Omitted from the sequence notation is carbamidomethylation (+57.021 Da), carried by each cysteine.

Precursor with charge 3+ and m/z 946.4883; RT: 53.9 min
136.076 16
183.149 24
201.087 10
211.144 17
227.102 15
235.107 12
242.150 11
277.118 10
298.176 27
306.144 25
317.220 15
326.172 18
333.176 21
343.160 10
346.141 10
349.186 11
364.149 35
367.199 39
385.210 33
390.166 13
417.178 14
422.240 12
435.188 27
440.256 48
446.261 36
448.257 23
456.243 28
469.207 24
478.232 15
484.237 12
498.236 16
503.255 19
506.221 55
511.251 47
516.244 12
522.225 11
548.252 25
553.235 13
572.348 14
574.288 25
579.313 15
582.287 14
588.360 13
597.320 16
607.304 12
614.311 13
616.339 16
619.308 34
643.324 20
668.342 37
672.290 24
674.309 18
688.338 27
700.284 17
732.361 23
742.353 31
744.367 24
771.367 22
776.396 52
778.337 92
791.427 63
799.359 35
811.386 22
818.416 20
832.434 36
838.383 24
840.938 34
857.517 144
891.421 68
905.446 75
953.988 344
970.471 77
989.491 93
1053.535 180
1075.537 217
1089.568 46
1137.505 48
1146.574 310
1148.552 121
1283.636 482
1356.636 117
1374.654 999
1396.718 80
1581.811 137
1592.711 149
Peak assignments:
333.176  y3 +GEK
446.261  y4 +L
776.396  y7 +CGI
905.446  y8 +E
1075.537  y10 +GL
1146.574  y11 +A
1283.636  y12 +H
1396.718  y13 +I
1581.811  y15 +NA
840.938  y16²⁺ +V
953.988  y18²⁺ +PE
989.491  y19²⁺ +A
1053.535  y21²⁺ +GA
201.087  b2 +AE
364.149  b3 +Y
435.188  b4 +A
506.221  b5 +A
619.308  b6 +L
832.434  y16-NH3²⁺
346.141  b3-H2O
417.178  b4-H2O
478.232  a5
227.102  internal-PE
235.107  internal-YA
242.150  internal-LGA
306.144  internal-YAA
326.172  internal-PEV
343.160  internal-EVN
511.251  internal-PEVNA
136.076  immonium Y
Proposed sequence: AEYAALLGAAPEVNAIHAGLECGILGEK (prob. 0.99)
Molecular formula: C125H201N33O40S; Calculated mass: 2836.4429 Da; Precursor error: +0.0 ppm; Matched intensity: 46%; Backbone bonds with an ion: 18 of 27; Residues the ladder does not order: A1-E2, G8-A9, P11-E12, N14-A15, G19-L20, C22-I24, G26-K28

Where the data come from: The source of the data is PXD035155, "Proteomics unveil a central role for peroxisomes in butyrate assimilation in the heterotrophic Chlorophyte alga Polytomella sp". Taxonomy: Polytomella sp. SAG 198.80. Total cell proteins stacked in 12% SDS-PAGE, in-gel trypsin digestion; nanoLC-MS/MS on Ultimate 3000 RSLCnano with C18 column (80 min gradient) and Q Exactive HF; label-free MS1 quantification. The sample: strain: SAG 198.80; material: cells; medium: HBP medium with butyrate (1 gC/L); time: exponential growth phase. Proteins were cut into peptides with trypsin. The instrument used was Q Exactive HF.